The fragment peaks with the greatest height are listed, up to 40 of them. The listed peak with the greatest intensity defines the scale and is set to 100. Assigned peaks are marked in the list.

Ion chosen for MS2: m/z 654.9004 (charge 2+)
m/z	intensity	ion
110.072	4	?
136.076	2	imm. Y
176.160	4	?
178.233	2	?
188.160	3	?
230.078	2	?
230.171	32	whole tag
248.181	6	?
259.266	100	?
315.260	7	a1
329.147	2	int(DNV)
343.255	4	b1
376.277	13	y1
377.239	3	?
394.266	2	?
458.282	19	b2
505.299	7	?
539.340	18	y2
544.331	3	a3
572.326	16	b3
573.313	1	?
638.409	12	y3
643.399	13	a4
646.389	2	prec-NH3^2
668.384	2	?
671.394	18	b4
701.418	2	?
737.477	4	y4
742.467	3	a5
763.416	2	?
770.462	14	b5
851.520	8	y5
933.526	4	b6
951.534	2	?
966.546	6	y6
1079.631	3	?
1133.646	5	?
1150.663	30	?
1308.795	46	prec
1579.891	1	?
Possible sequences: {"[+229.1629]-LDNVVYK[+229.1629]": "firm, 99%"}
Elemental formula: C55[13C]8H103N11[15N]2O16 | Calculated monoisotopic mass: 1307.7855 Da | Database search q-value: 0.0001 | Species: Bacillus subtilis | Measured neutral mass: 1307.786 Da

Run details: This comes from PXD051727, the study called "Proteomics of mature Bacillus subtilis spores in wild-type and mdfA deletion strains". Derived from Bacillus subtilis PY79. The sample was digested using trypsin. Recorded on Orbitrap Fusion.